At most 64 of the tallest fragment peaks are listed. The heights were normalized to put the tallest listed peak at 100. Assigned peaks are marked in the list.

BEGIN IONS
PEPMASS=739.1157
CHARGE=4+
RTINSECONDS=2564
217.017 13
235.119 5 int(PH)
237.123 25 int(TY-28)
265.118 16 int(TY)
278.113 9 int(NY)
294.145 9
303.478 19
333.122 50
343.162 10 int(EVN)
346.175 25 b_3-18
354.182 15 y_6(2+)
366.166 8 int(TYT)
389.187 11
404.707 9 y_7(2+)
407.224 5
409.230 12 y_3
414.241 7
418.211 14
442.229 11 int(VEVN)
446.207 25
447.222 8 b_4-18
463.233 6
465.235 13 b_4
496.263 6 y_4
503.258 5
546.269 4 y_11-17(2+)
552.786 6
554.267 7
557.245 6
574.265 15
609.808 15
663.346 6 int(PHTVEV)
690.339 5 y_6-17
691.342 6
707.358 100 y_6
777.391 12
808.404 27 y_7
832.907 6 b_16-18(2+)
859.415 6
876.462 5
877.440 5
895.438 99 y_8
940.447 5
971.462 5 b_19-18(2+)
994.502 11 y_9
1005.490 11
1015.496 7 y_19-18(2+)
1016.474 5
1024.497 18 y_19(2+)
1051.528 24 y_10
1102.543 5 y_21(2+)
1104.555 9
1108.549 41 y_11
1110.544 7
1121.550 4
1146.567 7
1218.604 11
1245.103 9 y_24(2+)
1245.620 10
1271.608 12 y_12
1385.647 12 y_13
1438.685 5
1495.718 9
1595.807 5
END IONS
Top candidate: VTYTPTSGVPHTVEVNYGGVSTPNSPHR
Confidence: very strong, 99%
Mods: none; Molecular formula: C129H197N37O43; Calculated monoisotopic mass: 2952.4366 Da; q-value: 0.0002; Source protein: Filamin-A (cher, Q9VEN1); Protein positions: 704-731; Species: Drosophila melanogaster; Neutral mass: 2952.434 Da

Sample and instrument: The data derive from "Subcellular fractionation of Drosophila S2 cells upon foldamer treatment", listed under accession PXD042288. Organism(s): Drosophila melanogaster. The study examines how synthetic foldamers that mimic double-stranded DNA affect the chromatin-bound proteome, with a focus on interference with the origin recognition complex. Drosophila cells were grown with 10 µM foldamer or without foldamer for 48 h, then separated into subcellular fractions for proteomic comparison. The protease here was trypsin. Fragment spectra were generated by HCD and measured on Q Exactive HF.